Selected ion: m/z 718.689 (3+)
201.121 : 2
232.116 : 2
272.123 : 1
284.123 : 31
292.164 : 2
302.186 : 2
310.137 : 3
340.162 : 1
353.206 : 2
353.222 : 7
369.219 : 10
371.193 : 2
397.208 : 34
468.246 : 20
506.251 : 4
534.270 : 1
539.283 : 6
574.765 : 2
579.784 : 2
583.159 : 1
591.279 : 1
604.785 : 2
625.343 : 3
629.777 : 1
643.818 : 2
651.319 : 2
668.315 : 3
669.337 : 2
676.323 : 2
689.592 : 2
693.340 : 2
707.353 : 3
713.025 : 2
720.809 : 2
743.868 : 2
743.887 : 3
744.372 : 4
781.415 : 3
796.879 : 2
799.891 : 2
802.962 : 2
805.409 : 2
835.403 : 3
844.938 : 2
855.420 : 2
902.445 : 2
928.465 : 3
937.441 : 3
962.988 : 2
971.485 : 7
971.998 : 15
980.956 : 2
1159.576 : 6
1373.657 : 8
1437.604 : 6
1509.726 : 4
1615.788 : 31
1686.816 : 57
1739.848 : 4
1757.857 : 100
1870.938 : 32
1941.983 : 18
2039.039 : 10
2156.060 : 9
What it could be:
1) DPALAAELSQFRDDELAHR	near certain
Mods: none
Elemental formula: C92H144N28O32
Calculated monoisotopic mass: 2153.0501 Da
Matched intensity: 78%
Cleavages seen: 12 of 18
Protein match: 3-demethoxyubiquinol 3-hydroxylase (coq7, A0A0H3C8N7)
Precursor neutral mass: 2153.045 Da
Labelled peaks: 272.123: int AAE; 284.123: b3; 353.222: int PALA; 397.208: b4; 468.246: b5; 506.251: y8++; 539.283: b6; 579.784: y9++; 625.343: y5; 643.818: y10++; 668.315: b7; 713.025: precursor-NH3+++; 743.868: y12++; 744.372: y12++ iso1; 781.415: b8; 799.891: y13-NH3++; 835.403: y14-NH3++; 962.988: y17-NH3++; 971.485: y17++; 1373.657: y11; 1615.788: y13; 1686.816: y14; 1739.848: y15-H2O; 1757.857: y15; 1870.938: y16; 1941.983: y17; 2039.039: y18

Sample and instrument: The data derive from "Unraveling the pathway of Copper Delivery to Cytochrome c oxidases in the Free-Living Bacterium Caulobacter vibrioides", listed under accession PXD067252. Sample origin: Caulobacter vibrioides NA1000. Digestion protease: trypsin. The experiment used timsTOF Pro as its mass spectrometer.